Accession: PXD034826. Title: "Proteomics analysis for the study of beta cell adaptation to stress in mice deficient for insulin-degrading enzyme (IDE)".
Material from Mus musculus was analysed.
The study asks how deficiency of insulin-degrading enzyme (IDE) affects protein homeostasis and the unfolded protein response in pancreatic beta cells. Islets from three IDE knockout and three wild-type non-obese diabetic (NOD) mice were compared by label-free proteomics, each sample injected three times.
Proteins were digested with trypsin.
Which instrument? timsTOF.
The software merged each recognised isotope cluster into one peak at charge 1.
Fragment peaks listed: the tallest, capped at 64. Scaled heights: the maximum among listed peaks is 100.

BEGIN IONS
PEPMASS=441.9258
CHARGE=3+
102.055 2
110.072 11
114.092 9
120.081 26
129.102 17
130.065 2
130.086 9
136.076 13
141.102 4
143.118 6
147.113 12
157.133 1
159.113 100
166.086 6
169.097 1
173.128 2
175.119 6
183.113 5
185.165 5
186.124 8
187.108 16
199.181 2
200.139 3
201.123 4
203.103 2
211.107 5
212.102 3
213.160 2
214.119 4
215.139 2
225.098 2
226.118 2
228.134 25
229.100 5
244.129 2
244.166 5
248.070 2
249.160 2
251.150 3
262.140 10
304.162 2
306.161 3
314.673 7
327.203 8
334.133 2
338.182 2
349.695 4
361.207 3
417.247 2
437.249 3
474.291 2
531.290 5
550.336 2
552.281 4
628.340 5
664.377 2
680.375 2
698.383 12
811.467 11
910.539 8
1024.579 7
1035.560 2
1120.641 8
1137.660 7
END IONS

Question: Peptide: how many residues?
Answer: 12 residues in total.

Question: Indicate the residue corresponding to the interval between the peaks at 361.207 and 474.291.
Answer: Observed difference: 113.084. Matching residue: leucine or isoleucine (L/I). Residue mass: 113.084.

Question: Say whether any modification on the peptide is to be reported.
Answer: Negative.

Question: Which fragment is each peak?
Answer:
mz,ion
147.11,y1
262.14,y2
361.21,y3
474.29,y4
698.38,y6
349.70,y6²⁺
811.47,y7
910.54,y8
1024.58,y9
1137.66,y10
187.11,b2
129.10,y1-H2O
130.09,y1-NH3
244.13,y2-H2O
680.38,y6-H2O
1120.64,y10-NH3
169.10,b2-H2O
159.11,a2
173.13,int SL-CO
183.11,int SL-H2O
185.17,int VL-CO
186.12,int NV-CO
200.14,int LN-CO
201.12,int SL
213.16,int VL
214.12,int NV
225.10,int HS
228.13,int LN
251.15,int LH
327.20,int VLN
338.18,int LHS
437.25,int VLHS
110.07,imm H

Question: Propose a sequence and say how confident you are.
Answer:
* SVLNVLHSLVDK (confident)

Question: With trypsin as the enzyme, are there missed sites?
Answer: There are none.